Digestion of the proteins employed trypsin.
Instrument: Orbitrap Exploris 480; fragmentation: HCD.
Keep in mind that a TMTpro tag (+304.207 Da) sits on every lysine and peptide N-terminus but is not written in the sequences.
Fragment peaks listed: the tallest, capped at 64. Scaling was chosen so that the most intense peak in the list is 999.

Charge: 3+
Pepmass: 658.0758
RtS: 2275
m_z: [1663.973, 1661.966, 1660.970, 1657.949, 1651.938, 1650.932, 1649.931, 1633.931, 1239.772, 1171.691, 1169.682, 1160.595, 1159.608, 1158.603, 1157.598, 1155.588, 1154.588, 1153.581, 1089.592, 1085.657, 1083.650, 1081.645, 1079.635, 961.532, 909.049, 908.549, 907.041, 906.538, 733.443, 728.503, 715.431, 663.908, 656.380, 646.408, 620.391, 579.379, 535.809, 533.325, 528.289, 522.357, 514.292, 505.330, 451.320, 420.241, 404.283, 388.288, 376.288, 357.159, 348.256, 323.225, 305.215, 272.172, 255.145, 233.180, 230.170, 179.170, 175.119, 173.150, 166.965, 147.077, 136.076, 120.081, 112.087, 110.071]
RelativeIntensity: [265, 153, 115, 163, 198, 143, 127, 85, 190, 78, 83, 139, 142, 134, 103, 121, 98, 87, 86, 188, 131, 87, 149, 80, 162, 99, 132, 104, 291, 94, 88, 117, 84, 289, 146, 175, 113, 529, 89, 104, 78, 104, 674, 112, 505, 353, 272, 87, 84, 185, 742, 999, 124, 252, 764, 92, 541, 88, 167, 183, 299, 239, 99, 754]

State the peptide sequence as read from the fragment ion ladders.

Neutral precursor mass: 1971.206 Da, from m/z 658.0758 at charge 3+.

Reading the b ions from the N-terminus, with a proton (1.007) as the start:
b1 404.283: +403.276 = V with the terminal +304.21
b2 533.325: +129.042 = E
b3 646.408: +113.083 = L/I
b4 733.443: +87.035 = S
b6 961.532: +228.089 = a gap (could be M + P, or N + N, in either order)
b7 1089.592: +128.060 = Q
Between the last b ion and the whole peptide (MH+ - H2O): 864.61 = tentatively K(+304.21) + K(+304.21)

The steps fix VELS[228.089]Q[864.61], where a mass stands for residues that they leave open. L = Leu or Ile.

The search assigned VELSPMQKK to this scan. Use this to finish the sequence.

Gap 228.089 -> PM (228.093)
Gap 864.61 -> K(+304.21)K(+304.21) (864.604)
Peptide mass: 1971.201 Da (calculated).

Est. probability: 99%
Ions assigned:
- intact tag, 305.215
- y1, 451.320
- b2, 533.325
- b1, 404.283
- b4, 733.443
- b3, 646.408
- a1, 376.288
- y5, 1239.772
- y5²⁺, 620.391
- y6²⁺, 663.908
- a2, 505.330
- b4-H2O, 715.431
- internal PMQ, 357.159
- b7, 1089.592
- b6, 961.532